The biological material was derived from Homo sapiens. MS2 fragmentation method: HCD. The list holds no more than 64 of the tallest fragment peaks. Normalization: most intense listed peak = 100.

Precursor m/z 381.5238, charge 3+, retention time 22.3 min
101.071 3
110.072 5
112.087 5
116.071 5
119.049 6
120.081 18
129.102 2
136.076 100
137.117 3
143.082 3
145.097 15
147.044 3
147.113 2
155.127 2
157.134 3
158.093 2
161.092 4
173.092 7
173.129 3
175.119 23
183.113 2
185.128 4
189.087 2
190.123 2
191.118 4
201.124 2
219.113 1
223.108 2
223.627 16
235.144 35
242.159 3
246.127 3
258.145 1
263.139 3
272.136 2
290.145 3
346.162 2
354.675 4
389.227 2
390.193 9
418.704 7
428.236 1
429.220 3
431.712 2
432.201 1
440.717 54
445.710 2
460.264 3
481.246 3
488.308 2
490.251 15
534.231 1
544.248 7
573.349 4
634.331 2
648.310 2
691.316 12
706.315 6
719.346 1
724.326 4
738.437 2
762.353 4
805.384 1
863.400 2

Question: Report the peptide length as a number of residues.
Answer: It has 9 residues.

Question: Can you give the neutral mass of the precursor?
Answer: M = (m/z − 1.00728) × 3 = 1141.550 Da.

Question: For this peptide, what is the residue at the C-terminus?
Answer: Arginine (R)

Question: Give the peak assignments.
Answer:
  175.12 y1
  290.15 y2
  223.63 y3++
  354.68 y5++
  390.19 y6++
  440.72 y7++
  490.25 y8++
  263.14 b2
  158.09 y1-NH3
  272.14 y2-H2O
  428.24 y3-H2O
  429.22 y3-NH3
  544.25 y4-NH3
  691.32 y5-NH3
  346.16 y5-NH3++
  762.35 y6-NH3
  863.40 y7-NH3
  431.71 y7-H2O++
  432.20 y7-NH3++
  481.25 y8-H2O++
  418.70 b7-NH3++
  235.14 a2
  145.10 internal-TA-CO
  173.09 internal-TA
  173.13 internal-VT-CO
  183.11 internal-VT-H2O
  191.12 internal-AF-CO
  201.12 internal-VT
  219.11 internal-AF
  534.23 internal-FDRD
  112.09 imm. R-NH3
  120.08 imm. F
  136.08 imm. Y

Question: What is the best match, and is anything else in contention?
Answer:
* YVTAFDRDR (0.99)

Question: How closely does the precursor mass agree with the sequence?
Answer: The m/z should be 381.5245 in theory, so the error is -1.8 ppm.